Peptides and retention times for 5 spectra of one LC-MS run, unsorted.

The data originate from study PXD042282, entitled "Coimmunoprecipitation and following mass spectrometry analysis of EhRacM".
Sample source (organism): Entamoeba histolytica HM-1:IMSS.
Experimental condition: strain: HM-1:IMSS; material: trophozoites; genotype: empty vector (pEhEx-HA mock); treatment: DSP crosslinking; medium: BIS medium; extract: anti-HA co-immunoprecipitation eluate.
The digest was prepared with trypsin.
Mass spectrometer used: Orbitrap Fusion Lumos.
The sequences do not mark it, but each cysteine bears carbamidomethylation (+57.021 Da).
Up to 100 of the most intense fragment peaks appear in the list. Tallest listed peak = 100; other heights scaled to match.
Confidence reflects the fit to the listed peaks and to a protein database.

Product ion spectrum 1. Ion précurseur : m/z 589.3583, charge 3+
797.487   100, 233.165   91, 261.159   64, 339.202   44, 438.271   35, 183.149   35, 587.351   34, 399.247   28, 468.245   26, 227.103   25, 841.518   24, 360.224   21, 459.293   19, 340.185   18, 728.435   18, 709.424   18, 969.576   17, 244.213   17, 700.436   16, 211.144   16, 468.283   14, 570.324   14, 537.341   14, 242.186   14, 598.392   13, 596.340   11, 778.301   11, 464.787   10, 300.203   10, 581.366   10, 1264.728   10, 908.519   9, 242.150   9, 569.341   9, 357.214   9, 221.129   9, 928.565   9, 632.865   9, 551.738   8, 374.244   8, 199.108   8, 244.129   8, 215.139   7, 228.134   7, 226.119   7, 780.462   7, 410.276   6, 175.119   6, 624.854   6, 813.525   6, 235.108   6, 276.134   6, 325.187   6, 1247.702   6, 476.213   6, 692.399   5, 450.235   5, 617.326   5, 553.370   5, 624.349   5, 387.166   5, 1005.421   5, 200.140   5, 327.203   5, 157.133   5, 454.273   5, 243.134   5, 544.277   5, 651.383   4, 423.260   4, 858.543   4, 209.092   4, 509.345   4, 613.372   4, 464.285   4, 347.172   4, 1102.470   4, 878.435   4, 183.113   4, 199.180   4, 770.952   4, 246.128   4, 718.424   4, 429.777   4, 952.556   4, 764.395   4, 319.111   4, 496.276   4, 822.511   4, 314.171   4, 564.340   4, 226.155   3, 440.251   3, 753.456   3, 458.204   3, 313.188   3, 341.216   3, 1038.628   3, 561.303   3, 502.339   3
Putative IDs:
1. FLLKPELQPIQVVNK	high
Ions assigned: y3 at 360.224; y4 at 459.293; y5 at 587.351; y6 at 700.436; y7 at 797.487; y7++ at 399.247; y9 at 1038.628; y11 at 1264.728; y11++ at 632.865; b2 at 261.159; b3 at 374.244; b4 at 502.339; b5++ at 300.203; b6 at 728.435; b7 at 841.518; b8 at 969.576; b13++ at 753.456; y2-NH3 at 244.129; y5-NH3 at 570.324; y7-NH3 at 780.462; y8-NH3 at 908.519; y11-NH3 at 1247.702; y11-NH3++ at 624.349; b8-NH3 at 952.556; a2 at 233.165; a7 at 813.525; internal-PI-CO at 183.149; internal-PE-CO at 199.108; internal-QV-CO at 200.140; internal-PE-H2O at 209.092; internal-PI at 211.144; internal-EL-CO at 215.139; internal-QP at 226.119; internal-KP at 226.155; internal-PE at 227.103; internal-QV at 228.134; internal-LQ at 242.150; internal-LK at 242.186; internal-EL at 243.134; internal-VVN at 313.188; internal-QVV at 327.203; internal-LQP at 339.202; internal-PEL at 340.185; internal-IQV at 341.216; internal-PIQV at 438.271; internal-PELQ at 468.245; internal-LKPE at 468.283; internal-PIQVV at 537.341; internal-PIQVVN at 651.383; y11-NH3++ isotope at 624.854
Recorded at 67.4 min

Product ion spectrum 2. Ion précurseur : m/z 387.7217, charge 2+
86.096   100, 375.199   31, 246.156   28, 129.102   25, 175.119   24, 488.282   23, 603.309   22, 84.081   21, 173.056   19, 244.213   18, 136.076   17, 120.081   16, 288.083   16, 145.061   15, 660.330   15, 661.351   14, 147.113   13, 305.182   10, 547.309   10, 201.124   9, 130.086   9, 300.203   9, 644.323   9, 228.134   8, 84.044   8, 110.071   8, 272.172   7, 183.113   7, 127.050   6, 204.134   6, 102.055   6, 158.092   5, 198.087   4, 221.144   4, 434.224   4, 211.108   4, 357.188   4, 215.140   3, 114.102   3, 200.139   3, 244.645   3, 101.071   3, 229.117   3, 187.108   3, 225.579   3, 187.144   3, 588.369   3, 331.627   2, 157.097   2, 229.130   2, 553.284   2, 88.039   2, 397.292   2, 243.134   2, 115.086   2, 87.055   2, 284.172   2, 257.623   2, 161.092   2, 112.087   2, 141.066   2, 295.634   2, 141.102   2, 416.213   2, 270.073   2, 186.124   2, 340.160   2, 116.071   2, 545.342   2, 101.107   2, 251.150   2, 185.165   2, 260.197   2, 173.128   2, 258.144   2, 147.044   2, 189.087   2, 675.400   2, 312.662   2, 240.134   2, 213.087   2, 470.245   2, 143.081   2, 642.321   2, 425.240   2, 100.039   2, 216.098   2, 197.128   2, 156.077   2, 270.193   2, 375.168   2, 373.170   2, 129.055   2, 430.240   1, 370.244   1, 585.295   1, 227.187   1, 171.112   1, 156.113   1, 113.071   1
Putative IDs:
1. LNLETGK	high
Ions assigned: y1 at 147.113; y2 at 204.134; y3 at 305.182; y4 at 434.224; y5 at 547.309; y6 at 661.351; b2 at 228.134; y1-H2O at 129.102; y1-NH3 at 130.086; y2-H2O at 186.124; y2-NH3 at 187.108; y4-H2O at 416.213; y6-NH3 at 644.323; b2-NH3 at 211.108; a2 at 200.139; immonium E-H2O at 84.044; immonium K-NH3 at 84.081; immonium L/I at 86.096; immonium N at 87.055; immonium K at 101.107; immonium E at 102.055
Recorded at 33.2 min

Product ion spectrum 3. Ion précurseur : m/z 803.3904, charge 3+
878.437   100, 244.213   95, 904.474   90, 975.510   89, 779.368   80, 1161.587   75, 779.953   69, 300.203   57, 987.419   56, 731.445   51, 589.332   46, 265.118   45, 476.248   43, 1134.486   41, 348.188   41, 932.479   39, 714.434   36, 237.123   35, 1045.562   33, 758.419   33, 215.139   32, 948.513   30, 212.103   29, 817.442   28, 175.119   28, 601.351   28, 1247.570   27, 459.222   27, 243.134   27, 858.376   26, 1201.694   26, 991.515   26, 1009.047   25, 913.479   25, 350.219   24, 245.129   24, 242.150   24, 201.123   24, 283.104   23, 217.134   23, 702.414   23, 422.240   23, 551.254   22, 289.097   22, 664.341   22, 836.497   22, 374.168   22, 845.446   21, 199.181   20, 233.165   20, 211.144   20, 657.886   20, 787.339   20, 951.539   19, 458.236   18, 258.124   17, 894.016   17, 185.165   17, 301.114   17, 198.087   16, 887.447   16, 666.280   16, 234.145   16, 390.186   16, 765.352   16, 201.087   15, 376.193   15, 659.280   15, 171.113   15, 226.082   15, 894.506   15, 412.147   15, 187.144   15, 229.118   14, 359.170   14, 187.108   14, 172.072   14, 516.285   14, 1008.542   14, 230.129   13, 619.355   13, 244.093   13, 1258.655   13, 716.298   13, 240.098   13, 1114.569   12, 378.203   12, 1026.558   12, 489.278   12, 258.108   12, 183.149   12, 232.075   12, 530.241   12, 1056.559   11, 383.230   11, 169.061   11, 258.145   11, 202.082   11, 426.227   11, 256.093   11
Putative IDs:
1. ACGIQEGAAEFIWASDLIQNSK	high
Ions assigned: y2 at 234.145; y3 at 348.188; y4 at 476.248; y5 at 589.332; y6 at 702.414; y7 at 817.442; y8 at 904.474; y9 at 975.510; y10 at 1161.587; b2 at 232.075; b3 at 289.097; b5 at 530.241; b6 at 659.280; b7 at 716.298; b8 at 787.339; b9 at 858.376; b10 at 987.419; b11 at 1134.486; b12 at 1247.570; y4-H2O at 458.236; y4-NH3 at 459.222; y8-NH3 at 887.447; internal-EGA-H2O at 240.098; internal-EGA at 258.108
Recorded at 86.6 min

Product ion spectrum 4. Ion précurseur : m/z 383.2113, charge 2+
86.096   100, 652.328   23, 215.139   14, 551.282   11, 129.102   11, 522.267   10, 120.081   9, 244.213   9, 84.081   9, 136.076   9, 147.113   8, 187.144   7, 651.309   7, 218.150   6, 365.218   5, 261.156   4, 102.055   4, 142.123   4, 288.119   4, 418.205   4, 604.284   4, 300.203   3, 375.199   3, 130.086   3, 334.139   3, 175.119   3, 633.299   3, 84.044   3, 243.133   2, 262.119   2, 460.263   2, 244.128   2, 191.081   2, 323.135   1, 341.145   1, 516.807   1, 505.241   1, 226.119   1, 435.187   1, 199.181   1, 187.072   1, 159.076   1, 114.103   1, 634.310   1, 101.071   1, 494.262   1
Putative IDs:
1. ITGEFAK	high
Ions assigned: y1 at 147.113; y2 at 218.150; y3 at 365.218; y4 at 494.262; y5 at 551.282; y6 at 652.328; b2 at 215.139; y1-H2O at 129.102; y1-NH3 at 130.086; a2 at 187.144; internal-TG at 159.076; internal-GE at 187.072; internal-TGE at 288.119; internal-GEF at 334.139; internal-TGEF at 435.187; immonium E-H2O at 84.044; immonium K-NH3 at 84.081; immonium L/I at 86.096; immonium E at 102.055; immonium F at 120.081
Recorded at 30.3 min

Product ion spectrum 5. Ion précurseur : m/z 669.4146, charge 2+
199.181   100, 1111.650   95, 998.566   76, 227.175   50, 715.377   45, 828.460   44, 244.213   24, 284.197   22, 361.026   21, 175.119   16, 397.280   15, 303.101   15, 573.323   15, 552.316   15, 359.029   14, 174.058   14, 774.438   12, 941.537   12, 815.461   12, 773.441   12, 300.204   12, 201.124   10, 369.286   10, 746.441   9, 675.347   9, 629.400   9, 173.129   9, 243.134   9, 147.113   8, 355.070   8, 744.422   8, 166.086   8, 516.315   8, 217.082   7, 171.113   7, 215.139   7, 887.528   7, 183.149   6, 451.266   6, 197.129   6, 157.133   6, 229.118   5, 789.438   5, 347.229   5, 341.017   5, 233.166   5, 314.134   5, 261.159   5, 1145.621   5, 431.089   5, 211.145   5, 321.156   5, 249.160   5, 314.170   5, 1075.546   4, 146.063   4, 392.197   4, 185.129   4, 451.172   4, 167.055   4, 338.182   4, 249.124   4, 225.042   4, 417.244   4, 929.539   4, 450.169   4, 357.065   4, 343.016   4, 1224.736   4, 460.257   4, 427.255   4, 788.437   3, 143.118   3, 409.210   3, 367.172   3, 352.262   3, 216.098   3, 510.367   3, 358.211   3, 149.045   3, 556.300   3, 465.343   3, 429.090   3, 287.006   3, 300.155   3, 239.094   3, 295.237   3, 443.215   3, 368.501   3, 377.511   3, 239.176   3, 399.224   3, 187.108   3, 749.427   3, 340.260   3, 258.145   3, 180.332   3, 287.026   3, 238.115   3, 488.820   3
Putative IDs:
1. LILGLLYTLYR	high
Ions assigned: y1 at 175.119; y2 at 338.182; y3 at 451.266; y4 at 552.316; y5 at 715.377; y6 at 828.460; y7 at 941.537; y8 at 998.566; y9 at 1111.650; y10 at 1224.736; b2 at 227.175; b3 at 340.260; b4 at 397.280; b5 at 510.367; y2-NH3 at 321.156; a2 at 199.181; a4 at 369.286; internal-LG-CO at 143.118; internal-LG at 171.113; internal-TL-H2O at 197.129; internal-TL at 215.139; internal-ILG at 284.197
Recorded at 88.9 min